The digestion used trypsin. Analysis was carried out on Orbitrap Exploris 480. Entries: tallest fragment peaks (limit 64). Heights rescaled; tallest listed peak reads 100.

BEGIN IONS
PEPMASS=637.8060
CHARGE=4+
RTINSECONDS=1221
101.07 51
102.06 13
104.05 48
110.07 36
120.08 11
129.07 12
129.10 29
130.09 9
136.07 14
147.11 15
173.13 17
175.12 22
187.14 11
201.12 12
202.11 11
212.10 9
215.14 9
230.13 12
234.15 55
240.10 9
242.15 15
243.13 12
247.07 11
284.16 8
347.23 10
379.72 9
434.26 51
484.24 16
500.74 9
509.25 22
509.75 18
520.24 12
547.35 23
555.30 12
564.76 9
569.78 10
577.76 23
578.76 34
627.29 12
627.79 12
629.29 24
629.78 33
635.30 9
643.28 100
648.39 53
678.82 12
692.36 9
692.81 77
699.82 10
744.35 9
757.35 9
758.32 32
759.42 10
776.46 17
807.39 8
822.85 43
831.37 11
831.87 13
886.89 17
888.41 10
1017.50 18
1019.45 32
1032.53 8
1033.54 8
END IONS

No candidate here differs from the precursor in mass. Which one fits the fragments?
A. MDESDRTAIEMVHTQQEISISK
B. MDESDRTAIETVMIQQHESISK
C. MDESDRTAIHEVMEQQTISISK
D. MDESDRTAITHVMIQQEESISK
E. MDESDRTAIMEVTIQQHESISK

Selected: C, MDESDRTAIHEVMEQQTISISK.

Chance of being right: 99%
Identified fragments: 101.07 = imm. Q, 102.06 = imm. E, 104.05 = imm. M, 110.07 = imm. H, 129.10 = y1-H2O, 130.09 = y1-NH3, 147.11 = y1, 173.13 = int IS-CO, 187.14 = int TI-CO, 201.12 = int IS, 215.14 = int TI, 234.15 = y2, 247.07 = b2, 347.23 = y3, 379.72 = y7-H2O²⁺, 434.26 = y4, 547.35 = y5, 578.76 = b10²⁺, 643.28 = b11²⁺, 648.39 = y6, 692.81 = b12²⁺, 758.32 = b13²⁺, 759.42 = y7-NH3, 776.46 = y7, 822.85 = b14²⁺, 886.89 = b15²⁺, 1019.45 = b9, 1033.54 = y9